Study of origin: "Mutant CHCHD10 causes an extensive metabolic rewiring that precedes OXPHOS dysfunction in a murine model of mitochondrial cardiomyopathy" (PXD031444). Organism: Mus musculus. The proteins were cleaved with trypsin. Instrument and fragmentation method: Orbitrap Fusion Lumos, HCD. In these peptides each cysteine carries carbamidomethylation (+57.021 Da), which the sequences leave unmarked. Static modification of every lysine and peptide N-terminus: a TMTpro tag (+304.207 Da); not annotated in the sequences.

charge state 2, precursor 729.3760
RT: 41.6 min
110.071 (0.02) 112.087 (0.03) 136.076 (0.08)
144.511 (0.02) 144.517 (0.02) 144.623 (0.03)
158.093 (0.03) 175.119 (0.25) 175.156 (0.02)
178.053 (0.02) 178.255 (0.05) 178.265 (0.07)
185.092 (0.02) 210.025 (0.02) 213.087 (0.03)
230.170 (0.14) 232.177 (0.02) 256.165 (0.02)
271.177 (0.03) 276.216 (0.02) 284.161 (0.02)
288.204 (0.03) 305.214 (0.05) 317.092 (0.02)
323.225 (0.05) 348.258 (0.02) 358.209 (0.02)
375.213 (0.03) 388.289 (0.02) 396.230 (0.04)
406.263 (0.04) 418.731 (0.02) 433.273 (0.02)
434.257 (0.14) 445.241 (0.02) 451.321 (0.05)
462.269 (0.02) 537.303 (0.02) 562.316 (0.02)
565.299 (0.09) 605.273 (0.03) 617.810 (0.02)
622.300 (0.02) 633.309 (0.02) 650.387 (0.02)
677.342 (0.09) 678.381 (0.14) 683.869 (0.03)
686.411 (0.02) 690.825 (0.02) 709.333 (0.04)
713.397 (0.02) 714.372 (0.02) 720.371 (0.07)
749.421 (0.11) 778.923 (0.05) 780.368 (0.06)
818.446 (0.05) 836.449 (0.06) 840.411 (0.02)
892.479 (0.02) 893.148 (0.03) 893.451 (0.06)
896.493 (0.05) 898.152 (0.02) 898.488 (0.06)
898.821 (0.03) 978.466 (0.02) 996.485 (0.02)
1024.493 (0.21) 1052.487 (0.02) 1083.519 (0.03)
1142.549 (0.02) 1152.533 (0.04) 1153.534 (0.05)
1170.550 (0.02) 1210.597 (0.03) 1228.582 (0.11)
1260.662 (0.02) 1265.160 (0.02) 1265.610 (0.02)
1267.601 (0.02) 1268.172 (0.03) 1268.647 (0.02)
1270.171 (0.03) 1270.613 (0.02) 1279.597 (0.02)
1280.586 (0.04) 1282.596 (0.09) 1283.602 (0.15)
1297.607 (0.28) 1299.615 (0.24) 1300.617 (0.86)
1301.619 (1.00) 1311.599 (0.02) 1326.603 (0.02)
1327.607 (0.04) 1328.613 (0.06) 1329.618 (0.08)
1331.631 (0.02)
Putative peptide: EMLASCSSLR (firm)
Mods: only the fixed ones | Elemental formula: C53[13C]7H105N15[15N]2O20S2 | Monoisotopic mass: 1456.7339 Da | Share of listed intensity explained: 29% | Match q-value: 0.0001 | Source protein: Leucine--tRNA ligase, cytoplasmic (Lars1, Q8BMJ2) | Protein's organism: Mus musculus | Measured neutral mass: 1456.737 Da | Order taken from the database: none
Assignments: {"112.087": "imm. R-NH3", "158.093": "y1-NH3", "175.119": "y1", "271.177": "y2-NH3", "288.204": "y2", "305.214": "intact tag", "358.209": "y3-NH3", "406.263": "a1", "434.257": "b1", "445.241": "y4-NH3", "462.269": "y4", "537.303": "a2", "565.299": "b2", "605.273": "y5-NH3", "622.300": "y5", "650.387": "a3", "678.381": "b3", "709.333": "y6", "720.371": "p-H2O++", "749.421": "b4", "780.368": "y7", "818.446": "b5-H2O", "836.449": "b5", "893.451": "y8", "978.466": "b6-H2O", "996.485": "b6", "1024.493": "y9", "1083.519": "b7", "1142.549": "a8", "1152.533": "b8-H2O", "1153.534": "b8-H2O 13C", "1170.550": "b8", "1265.610": "b9-H2O"}